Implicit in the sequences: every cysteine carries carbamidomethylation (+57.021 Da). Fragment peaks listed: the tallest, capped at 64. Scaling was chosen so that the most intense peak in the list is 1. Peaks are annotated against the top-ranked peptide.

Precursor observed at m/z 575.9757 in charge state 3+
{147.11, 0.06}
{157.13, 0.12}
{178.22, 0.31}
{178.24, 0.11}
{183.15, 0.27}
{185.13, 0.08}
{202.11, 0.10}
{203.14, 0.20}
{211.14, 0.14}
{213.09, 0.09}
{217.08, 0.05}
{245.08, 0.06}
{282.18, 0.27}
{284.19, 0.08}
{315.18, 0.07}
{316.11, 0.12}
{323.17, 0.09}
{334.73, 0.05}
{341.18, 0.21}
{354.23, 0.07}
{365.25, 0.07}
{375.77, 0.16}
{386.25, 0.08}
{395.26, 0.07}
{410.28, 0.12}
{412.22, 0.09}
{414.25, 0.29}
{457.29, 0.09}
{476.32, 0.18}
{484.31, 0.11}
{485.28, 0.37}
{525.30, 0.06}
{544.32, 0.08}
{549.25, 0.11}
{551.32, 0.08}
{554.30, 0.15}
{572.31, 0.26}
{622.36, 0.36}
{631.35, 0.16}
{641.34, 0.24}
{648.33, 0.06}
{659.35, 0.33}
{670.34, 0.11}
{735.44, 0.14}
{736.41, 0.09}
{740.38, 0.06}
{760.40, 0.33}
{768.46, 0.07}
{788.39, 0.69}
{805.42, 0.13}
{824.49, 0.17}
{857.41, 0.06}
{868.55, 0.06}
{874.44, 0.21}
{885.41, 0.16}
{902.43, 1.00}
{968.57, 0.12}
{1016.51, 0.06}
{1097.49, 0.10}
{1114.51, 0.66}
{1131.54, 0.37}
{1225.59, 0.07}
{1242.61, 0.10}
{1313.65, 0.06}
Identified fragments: y2+ +LA 203.14 | y5+ +PIA 484.31 | y8+ +PDK 824.49 | b3+ +RSA 315.18 | b4+ +V 414.25 | b5+ +A 485.28 | b6+ +S 572.31 | b7+ +S 659.35 | b8+ +E 788.39 | b9+ +N 902.43 | b11+ +PD 1114.51 | b12+ +K 1242.61 | b13++ +P 670.34 | y2-H2O+ 185.13 | y13-NH3++ 648.33 | b6-H2O+ 554.30 | b7-H2O+ 641.34 | b9-NH3+ 885.41 | b11-NH3+ 1097.49 | b11-NH3++ 549.25 | b12-NH3+ 1225.59 | a4+ 386.25 | a5+ 457.29 | a6+ 544.32 | a7+ 631.35 | a8+ 760.40 | a9+ 874.44 | int(PI-CO) 183.15 | int(PI) 211.14 | int(PD) 213.09 | int(SE) 217.08 | int(PIA) 282.18 | int(PDK) 341.18 | int(PIAL) 395.26 | int(KPIA) 410.28 | int(PDKPI) 551.32 | int(PDKPIA) 622.36
ID: RSAVASSENPDKPIALA (0.99)
Mods: none | Formula: C73H124N22O26 | Error: -0.3 ppm | Bond coverage: 11 of 16 | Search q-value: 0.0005 | Cleavage: one end was not made by the enzyme | Order not shown by the fragments: R1-A3, P10-D11, I14-A15, L16-A17

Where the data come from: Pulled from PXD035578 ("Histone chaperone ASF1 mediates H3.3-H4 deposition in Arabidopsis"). The material is from Arabidopsis thaliana. The sample: strain: Col-0; method: IP-MS, 140 min gradient, Orbitrap. Proteins were proteolysed with trypsin. Fragmentation was done with HCD.